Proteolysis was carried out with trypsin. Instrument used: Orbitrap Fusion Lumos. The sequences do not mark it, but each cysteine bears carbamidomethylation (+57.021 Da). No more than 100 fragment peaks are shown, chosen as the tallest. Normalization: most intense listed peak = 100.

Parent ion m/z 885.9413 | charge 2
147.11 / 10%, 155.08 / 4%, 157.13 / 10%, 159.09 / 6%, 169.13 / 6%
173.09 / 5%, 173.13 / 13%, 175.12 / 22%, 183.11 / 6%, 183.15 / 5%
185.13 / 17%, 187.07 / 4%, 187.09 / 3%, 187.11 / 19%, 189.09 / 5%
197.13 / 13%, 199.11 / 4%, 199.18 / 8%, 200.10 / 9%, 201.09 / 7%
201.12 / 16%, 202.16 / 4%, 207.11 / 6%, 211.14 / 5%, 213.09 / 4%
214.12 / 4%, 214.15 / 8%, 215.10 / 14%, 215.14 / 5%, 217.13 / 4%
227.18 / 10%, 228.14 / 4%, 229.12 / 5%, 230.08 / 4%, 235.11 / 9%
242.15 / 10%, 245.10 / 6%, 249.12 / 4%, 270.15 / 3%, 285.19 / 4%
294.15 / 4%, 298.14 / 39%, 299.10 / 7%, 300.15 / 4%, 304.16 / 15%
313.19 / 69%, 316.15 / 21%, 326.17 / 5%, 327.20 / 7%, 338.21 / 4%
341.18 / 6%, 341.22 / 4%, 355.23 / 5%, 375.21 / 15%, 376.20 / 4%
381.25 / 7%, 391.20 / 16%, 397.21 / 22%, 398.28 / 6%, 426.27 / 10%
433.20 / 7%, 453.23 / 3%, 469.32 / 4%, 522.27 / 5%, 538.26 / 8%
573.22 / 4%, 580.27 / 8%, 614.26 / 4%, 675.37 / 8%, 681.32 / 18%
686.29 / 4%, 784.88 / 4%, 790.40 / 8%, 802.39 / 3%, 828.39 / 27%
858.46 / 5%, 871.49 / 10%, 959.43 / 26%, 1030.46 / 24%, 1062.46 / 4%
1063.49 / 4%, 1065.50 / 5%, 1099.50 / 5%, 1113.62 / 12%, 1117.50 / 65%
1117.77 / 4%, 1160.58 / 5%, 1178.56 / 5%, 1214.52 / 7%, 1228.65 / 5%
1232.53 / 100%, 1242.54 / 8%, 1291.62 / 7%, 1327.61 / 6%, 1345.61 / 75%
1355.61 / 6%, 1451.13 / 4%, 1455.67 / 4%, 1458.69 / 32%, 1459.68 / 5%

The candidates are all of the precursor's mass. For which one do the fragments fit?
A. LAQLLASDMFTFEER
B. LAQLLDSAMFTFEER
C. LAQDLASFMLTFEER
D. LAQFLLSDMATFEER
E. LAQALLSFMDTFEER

Candidate B.

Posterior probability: 99%
Fragment ions:
157.13 a2
175.12 y1
185.13 b2
199.18 int LL-CO
200.10 int AQ
201.12 int LD-CO
214.15 int QL-CO
227.18 int LL
229.12 int LD
242.15 int QL
249.12 int FT
285.19 a3
298.14 int LDS-H2O
304.16 y2
313.19 b3
316.15 int LDS
355.23 int QLL
398.28 a4
426.27 b4
433.20 y3
580.27 y4
681.32 y5
784.88 y13-H2O 2+
828.39 y6
959.43 y7
1030.46 y8
1117.50 y9
1214.52 y10-H2O
1232.53 y10
1345.61 y11
1458.69 y12